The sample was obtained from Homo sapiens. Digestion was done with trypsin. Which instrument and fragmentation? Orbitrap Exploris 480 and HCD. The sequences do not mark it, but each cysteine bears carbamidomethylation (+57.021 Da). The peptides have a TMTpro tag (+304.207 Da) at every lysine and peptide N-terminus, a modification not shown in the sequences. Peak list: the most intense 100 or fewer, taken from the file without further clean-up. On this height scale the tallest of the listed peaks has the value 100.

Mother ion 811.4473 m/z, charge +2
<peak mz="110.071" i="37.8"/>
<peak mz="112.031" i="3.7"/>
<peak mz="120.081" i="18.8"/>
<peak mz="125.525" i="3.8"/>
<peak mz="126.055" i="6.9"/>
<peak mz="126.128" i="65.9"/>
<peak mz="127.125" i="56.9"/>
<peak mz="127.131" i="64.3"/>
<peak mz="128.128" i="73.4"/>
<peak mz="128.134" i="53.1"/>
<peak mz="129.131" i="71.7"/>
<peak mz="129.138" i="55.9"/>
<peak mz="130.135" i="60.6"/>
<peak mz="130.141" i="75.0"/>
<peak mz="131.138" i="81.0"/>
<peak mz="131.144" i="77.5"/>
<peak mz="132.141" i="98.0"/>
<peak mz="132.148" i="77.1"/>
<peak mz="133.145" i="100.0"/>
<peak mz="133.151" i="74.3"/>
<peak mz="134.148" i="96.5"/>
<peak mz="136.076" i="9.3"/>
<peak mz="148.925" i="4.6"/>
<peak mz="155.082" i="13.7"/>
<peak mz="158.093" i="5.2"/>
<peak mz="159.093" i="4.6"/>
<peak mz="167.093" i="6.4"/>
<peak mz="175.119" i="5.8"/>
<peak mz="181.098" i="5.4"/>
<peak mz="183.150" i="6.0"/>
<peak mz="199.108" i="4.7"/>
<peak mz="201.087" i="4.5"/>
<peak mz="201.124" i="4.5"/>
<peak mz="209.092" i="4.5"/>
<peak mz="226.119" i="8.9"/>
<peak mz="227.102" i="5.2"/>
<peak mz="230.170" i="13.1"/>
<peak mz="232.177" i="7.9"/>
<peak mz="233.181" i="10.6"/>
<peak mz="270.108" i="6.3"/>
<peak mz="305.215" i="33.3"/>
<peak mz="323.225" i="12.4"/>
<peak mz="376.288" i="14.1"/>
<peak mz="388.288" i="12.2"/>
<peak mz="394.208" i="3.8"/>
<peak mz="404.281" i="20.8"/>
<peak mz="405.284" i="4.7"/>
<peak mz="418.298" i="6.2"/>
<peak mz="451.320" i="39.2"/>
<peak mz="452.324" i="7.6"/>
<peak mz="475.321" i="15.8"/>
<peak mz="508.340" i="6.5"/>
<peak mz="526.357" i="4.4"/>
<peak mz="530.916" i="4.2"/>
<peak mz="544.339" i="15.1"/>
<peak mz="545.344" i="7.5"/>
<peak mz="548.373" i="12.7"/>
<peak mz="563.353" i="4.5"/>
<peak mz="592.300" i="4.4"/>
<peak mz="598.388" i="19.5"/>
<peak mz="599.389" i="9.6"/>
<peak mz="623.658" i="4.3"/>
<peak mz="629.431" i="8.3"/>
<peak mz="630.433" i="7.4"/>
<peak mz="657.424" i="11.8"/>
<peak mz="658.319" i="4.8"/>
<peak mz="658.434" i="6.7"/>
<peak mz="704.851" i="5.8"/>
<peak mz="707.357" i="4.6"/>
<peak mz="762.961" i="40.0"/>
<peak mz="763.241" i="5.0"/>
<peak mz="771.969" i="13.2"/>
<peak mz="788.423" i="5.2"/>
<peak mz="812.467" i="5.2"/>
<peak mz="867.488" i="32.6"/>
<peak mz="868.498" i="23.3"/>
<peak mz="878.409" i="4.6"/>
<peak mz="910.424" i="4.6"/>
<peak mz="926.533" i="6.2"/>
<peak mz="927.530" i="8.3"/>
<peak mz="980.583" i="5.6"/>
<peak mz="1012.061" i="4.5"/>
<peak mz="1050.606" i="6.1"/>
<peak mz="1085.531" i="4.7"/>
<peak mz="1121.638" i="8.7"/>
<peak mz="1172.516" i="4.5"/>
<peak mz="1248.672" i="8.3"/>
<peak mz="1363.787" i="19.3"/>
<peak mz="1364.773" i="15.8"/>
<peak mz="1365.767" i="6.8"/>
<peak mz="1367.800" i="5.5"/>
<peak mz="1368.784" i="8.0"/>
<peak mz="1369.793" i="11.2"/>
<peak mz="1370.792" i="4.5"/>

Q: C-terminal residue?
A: The residue is lysine (K).

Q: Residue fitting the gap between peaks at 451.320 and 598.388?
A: The gap amounts to 147.068; the matching residue is phenylalanine (F) at residue mass 147.068.

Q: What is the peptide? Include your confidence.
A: VAS[Phospho]LPGDFK (confidence 99%)

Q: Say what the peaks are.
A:
451.320: y1
598.388: y2
867.488: y5
980.583: y6
404.281: b1
475.321: b2
544.339: b3-H3PO4
657.424: b4-H3PO4
926.533: b7-H3PO4
376.288: a1
270.108: int PGD
120.081: Imm-F
305.215: whole tag
126.128: reporter
127.125: reporter
127.131: reporter
128.128: reporter
128.134: reporter
129.131: reporter
129.138: reporter
130.135: reporter
130.141: reporter
131.138: reporter
131.144: reporter
132.141: reporter
132.148: reporter
133.145: reporter
133.151: reporter
134.148: reporter
405.284: b1 iso1
452.324: y1 iso1
545.344: b3-H3PO4 iso1
599.389: y2 iso1
868.498: y5 iso1

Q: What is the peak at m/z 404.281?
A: m/z: 404.281 | Ion: b1 | Description: the first residue (V), charge 1+